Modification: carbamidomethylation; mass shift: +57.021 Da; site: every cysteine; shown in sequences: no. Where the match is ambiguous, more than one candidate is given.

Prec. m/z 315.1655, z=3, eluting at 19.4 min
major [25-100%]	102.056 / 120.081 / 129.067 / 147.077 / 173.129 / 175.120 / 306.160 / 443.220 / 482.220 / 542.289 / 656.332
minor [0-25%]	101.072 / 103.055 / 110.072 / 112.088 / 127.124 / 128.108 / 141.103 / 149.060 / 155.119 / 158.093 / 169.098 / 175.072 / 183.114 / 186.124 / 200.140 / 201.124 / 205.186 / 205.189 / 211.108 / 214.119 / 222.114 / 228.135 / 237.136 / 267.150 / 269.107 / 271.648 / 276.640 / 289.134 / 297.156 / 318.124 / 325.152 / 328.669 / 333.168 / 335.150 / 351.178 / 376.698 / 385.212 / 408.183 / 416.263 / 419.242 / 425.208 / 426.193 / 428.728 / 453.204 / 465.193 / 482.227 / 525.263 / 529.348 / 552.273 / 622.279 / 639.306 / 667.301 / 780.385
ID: SSLNVHMR [almost certain]
Molecular formula: C38H66N14O12S
Theoretical neutral mass: 942.4705 Da
Intensity explained: 71%
Backbone bonds with an ion: 7 of 7
Observed mass: 942.475 Da
Residues whose order the peaks leave open: none
Ions assigned:
173.13 int. SL-CO
656.33 y5
443.22 y3
542.29 y4
147.08 a2
175.12 y1
482.22 int. NVHM
306.16 y2
228.14 int. LN
183.11 int. SL-H2O
110.07 Imm-H
175.07 b2
186.12 int. NV-CO
639.31 y5-NH3
201.12 int. SL
328.67 y5++
426.19 y3-NH3
385.21 y6++
222.11 y3++
351.18 int. NVH
214.12 int. NV
237.14 int. VH
269.11 int. HM
289.13 y2-NH3
112.09 Imm-R-NH3
428.73 y7++
158.09 y1-NH3
376.70 y6-NH3++
200.14 int. LN-CO
271.65 y4++
425.21 y3-H2O
525.26 y4-NH3

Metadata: Source species: Homo sapiens. Peptides were generated by digestion with trypsin. MS/MS fragmentation: HCD.